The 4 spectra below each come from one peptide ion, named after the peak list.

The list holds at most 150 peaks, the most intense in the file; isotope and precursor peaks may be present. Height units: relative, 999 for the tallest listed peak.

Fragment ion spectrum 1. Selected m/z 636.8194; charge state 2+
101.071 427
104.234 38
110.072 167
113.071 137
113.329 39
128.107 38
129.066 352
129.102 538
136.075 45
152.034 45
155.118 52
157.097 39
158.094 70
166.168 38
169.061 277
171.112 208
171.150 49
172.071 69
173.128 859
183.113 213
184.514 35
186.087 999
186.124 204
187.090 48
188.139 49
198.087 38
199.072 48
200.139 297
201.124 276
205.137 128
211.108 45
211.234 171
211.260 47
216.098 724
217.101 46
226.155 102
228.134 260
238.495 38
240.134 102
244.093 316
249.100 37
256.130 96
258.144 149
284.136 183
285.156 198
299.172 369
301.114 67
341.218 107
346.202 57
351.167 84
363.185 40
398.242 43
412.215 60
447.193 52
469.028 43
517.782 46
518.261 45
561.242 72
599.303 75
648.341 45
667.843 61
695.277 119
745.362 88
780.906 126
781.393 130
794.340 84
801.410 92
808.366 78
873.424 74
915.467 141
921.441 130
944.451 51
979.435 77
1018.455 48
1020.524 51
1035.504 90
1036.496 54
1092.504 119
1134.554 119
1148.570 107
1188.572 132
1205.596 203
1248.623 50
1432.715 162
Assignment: TNLAQALNYHQ [fairly high, 90%]
Precursor mass error: -1.3 ppm; Matched intensity: 20%; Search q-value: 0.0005
Labelled peaks:
* 101.071 = Q immonium
* 110.072 = H immonium
* 129.066 = y1-H2O
* 136.075 = Y immonium
* 198.087 = b2-H2O
* 199.072 = b2-NH3
* 216.098 = b2
* 217.101 = b2 isotope
* 284.136 = y2
* 447.193 = y3
* 561.242 = y4
* 599.303 = b6
* 745.362 = y6
* 873.424 = y7
* 944.451 = y8

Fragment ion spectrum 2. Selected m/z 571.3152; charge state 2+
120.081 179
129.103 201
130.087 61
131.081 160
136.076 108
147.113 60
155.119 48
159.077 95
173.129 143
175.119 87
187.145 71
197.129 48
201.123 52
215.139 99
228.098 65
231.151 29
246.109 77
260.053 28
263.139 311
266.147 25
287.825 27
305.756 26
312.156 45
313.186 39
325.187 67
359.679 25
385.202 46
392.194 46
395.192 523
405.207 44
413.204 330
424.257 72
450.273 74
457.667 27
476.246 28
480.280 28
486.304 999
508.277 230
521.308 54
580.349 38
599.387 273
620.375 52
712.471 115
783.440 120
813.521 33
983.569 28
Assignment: SASIYVAFGVK [high, 99%]
Precursor mass error: -1.8 ppm; Matched intensity: 25%; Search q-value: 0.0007
Labelled peaks:
* 120.081 = F immonium
* 129.103 = y1-H2O
* 130.087 = y1-NH3
* 131.081 = a2
* 136.076 = Y immonium
* 147.113 = y1
* 159.077 = b2
* 228.098 = b3-H2O
* 246.109 = b3
* 450.273 = y4
* 521.308 = y5
* 620.375 = y6
* 783.440 = y7
* 983.569 = y9

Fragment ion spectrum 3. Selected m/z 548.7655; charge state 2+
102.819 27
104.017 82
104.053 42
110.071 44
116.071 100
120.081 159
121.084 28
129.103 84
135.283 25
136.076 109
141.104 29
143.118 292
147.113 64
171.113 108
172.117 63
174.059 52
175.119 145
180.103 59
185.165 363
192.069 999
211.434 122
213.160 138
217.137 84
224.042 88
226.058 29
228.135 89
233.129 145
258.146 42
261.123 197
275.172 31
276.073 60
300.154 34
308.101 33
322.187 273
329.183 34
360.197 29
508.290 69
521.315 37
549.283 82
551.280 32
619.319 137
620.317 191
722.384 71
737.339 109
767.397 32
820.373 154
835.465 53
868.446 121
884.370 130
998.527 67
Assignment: VIM[+15.9949]WNDFR [high, 99%]
Precursor mass error: -0.6 ppm; Matched intensity: 28%; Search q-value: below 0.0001
Labelled peaks:
* 104.053 = M immonium
* 120.081 = F immonium
* 121.084 = F immonium isotope
* 175.119 = y1
* 185.165 = a2
* 213.160 = b2
* 322.187 = y2
* 360.197 = b3
* 737.339 = y5
* 820.373 = y6-CH4SO
* 884.370 = y6

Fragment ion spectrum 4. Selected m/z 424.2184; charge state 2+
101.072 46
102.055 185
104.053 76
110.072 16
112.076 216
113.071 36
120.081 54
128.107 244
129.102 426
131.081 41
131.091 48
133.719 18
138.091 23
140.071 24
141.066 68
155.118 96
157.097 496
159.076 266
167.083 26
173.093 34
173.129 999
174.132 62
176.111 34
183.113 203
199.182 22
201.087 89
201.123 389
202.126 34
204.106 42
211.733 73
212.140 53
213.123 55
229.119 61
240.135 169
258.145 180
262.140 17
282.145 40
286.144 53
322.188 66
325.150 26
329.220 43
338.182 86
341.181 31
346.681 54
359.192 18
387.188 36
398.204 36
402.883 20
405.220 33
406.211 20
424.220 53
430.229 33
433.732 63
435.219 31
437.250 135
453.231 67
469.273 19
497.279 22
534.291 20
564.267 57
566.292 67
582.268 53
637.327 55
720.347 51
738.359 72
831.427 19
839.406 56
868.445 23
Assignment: [-17.0265]-QVAEVYR [fairly high, 90%]
Precursor mass error: -1.6 ppm; Matched intensity: 14%; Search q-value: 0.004
Labelled peaks:
* 101.072 = Q immonium
* 102.055 = E immonium
* 183.113 = a2
* 282.145 = b3
* 338.182 = y2
* 424.220 = precursor^2+
* 437.250 = y3
* 566.292 = y4
* 637.327 = y5

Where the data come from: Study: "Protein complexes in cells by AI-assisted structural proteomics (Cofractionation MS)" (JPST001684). Taxon: Bacillus subtilis subsp. subtilis str. 168. Digestion enzyme: trypsin. Tandem mass spectra were obtained on Q Exactive.